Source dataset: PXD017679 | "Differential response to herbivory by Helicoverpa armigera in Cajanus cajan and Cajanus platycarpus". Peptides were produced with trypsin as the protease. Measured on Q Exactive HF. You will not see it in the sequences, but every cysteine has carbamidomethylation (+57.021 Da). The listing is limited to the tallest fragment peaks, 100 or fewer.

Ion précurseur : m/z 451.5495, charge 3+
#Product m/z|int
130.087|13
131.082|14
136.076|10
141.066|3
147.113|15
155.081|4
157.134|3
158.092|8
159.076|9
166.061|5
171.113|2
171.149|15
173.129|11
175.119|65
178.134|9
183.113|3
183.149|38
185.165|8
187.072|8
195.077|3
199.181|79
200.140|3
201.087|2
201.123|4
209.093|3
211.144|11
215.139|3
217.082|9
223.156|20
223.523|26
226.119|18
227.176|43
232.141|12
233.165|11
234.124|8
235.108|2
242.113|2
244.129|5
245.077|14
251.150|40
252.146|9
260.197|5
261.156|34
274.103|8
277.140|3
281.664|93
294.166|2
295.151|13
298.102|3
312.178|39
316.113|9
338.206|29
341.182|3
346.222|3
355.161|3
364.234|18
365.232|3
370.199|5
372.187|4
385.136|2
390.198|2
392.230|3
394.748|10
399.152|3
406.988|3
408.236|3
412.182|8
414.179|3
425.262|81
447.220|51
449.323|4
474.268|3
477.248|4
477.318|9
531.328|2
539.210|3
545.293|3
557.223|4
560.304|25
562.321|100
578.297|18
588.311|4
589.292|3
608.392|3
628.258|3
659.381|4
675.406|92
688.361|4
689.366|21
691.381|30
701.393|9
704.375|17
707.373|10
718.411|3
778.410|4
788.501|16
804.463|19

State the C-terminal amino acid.
K = lysine.

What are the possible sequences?
SADEATAFIGENK 99%

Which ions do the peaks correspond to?
y1-17 at 130.087 | y2^2 at 131.082 | b2-18 at 141.066 | y1 at 147.113 | b2 at 159.076 | y2-17 at 244.129 | y2 at 261.156 | b3 at 274.103 | y3-18 at 372.187 | b4-18 at 385.136 | y3 at 390.198 | y4 at 447.220 | b6-18 at 557.223 | y5 at 560.304 | b7-18 at 628.258 | y6-18 at 689.366 | y6 at 707.373 | y7 at 778.410

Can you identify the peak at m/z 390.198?
The peak at m/z 390.198 comes from y3, that is, the last 3 residues (ENK), charge 1+.

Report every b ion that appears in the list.
b2 and b3.

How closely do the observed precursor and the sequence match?
Theoretical m/z 451.5491; mass error +0.8 ppm.

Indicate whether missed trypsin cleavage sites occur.
Zero.